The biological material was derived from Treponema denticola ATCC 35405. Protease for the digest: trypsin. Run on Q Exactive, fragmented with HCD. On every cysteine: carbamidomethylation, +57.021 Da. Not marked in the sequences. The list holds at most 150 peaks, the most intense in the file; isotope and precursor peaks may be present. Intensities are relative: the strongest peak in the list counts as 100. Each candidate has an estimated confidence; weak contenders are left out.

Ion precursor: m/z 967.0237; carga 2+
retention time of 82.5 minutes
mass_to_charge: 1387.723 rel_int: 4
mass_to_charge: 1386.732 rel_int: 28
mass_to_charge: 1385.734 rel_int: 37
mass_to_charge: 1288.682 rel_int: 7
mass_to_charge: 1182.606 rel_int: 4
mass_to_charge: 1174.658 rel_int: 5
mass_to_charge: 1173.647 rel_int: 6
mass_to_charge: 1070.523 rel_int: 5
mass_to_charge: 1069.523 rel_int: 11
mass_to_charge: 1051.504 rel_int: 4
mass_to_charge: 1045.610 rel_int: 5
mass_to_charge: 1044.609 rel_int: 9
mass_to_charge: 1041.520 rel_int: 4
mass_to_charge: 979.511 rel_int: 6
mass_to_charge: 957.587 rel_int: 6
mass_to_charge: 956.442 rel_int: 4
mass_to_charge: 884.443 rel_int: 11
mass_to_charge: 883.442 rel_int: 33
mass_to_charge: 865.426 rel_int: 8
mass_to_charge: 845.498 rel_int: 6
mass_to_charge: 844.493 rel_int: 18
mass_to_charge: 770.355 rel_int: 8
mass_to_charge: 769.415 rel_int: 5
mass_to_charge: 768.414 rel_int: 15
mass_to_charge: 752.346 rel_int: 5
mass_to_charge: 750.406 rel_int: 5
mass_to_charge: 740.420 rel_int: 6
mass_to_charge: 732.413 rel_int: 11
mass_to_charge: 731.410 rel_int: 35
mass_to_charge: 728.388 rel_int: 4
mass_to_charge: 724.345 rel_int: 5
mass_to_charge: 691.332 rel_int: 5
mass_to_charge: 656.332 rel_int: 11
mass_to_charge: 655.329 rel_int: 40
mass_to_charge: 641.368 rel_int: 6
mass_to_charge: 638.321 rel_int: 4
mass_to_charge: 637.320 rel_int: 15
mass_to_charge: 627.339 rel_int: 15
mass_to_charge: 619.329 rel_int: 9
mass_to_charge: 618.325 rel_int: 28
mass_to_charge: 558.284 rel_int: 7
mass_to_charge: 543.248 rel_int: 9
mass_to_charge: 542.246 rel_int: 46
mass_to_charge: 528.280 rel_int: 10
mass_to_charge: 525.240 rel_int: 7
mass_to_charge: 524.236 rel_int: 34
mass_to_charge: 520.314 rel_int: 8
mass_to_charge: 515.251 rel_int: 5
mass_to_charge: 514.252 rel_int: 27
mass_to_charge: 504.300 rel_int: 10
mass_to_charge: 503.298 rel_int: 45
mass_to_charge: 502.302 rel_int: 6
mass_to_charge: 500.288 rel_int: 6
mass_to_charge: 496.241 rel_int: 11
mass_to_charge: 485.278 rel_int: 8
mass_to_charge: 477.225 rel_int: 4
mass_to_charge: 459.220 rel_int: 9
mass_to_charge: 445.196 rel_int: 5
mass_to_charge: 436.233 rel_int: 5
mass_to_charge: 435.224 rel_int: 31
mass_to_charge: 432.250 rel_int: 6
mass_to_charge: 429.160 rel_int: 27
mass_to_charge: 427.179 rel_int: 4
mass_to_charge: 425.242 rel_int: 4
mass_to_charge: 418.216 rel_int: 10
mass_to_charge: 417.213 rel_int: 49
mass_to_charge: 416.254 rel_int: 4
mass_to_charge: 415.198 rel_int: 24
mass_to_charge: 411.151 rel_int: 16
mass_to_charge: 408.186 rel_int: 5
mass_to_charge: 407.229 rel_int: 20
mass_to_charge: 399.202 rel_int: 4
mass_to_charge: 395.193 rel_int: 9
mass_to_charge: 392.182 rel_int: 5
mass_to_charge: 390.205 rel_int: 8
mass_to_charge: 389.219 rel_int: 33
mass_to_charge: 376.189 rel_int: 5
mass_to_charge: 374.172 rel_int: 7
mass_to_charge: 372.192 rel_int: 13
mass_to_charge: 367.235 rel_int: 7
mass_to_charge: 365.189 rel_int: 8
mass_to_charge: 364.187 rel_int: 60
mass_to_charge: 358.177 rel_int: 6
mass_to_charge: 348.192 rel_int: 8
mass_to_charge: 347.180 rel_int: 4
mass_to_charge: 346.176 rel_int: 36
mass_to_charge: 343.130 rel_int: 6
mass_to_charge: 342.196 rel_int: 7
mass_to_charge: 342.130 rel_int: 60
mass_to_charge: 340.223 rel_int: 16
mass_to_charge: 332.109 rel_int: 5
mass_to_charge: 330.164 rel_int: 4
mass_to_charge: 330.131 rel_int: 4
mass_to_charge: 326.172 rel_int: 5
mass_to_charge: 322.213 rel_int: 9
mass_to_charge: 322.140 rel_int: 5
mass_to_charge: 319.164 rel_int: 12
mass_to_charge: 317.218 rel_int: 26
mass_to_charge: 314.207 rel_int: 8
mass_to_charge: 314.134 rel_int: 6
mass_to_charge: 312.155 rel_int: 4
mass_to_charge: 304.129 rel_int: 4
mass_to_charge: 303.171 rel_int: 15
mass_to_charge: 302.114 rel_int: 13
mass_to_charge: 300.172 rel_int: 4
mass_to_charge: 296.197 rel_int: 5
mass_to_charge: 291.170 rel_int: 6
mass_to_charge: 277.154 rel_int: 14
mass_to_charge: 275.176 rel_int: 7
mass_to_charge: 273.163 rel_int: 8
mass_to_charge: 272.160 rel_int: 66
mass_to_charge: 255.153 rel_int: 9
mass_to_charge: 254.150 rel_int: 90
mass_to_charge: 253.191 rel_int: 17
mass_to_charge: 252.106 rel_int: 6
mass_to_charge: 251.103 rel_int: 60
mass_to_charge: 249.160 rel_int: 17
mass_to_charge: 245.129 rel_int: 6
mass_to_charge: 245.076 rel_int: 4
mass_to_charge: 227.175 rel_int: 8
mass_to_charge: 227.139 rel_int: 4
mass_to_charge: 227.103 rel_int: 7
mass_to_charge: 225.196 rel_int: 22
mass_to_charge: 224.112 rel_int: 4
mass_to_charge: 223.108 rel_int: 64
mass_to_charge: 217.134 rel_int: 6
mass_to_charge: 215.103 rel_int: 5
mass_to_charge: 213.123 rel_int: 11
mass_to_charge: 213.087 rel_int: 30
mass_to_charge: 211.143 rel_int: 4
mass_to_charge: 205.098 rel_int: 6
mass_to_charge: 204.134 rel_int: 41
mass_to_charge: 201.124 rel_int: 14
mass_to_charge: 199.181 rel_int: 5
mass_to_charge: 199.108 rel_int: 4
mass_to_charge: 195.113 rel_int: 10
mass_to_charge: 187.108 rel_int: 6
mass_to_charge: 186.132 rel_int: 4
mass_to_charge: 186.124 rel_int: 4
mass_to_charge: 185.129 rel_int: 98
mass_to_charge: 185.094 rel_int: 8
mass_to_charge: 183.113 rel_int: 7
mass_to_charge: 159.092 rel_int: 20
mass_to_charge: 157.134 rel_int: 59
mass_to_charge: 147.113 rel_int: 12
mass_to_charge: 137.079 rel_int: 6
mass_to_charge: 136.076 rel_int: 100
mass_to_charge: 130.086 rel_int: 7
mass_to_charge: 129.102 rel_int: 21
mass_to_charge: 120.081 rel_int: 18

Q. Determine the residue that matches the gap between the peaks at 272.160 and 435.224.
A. Gap of 163.064 observed, consistent with residue mass 163.063 for tyrosine (Y).

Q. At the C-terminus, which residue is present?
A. Lysine, K.

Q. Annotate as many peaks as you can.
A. y1+ +K 147.113; y2+ +G 204.134; y3+ +L 317.218; y4+ +W 503.298; y5+ +D 618.325; y6+ +L 731.410; y7+ +I 844.493; y9+ +SL 1044.609; y10+ +E 1173.647; y11+ +D 1288.682; y12+ +P 1385.734; b2+ +AL 185.129; b3+ +S 272.160; b4+ +Y 435.224; y1-H2O+ 129.102; y1-NH3+ 130.086; y2-H2O+ 186.124; y2-NH3+ 187.108; b3-H2O+ 254.150; b4-H2O+ 417.213; a2+ 157.134; a4+ 407.229; int. LS-H2O 183.113; int. PD-CO 185.094; int. LI-CO 199.181; int. LS 201.124; int. LP 211.143; int. PD 213.087; int. SY-CO 223.108; int. LI 227.175; int. DE 245.076; int. YL-CO 249.160; int. SY 251.103; int. YL 277.154; int. SLI-H2O 296.197; int. WL 300.172; int. DW 302.114; int. ESL-H2O 312.155; int. SLI 314.207; int. LPD 326.172; int. ESL 330.164; int. DES 332.109; int. PDE 342.130; int. LSY-H2O 346.176; int. LSY 364.187; int. LDW 415.198; int. PDES 429.160; int. DESL 445.196; int. ILDW 528.280; int. PDESL 542.246; int. PDESLI 655.329; Y immonium 136.076; W immonium 159.092; Y immonium 13C 137.079; b2+ 13C 186.132; int. SY-CO 13C 224.112; int. SY 13C 252.106; b3-H2O+ 13C 255.153; b3+ 13C 273.163; int. PDE 13C 343.130; int. LSY-H2O 13C 347.180; int. LSY 13C 365.189; b4-H2O+ 13C 418.216; y4+ 13C 504.300; int. PDESL 13C 543.248; y5+ 13C 619.329; int. PDESLI 13C 656.332; y6+ 13C 732.413; y7+ 13C 845.498; y9+ 13C 1045.610; y10+ 13C 1174.658; y12+ 13C 1386.732

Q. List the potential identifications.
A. ALSYLPDESLILDWLGK
Posterior probability: 0.99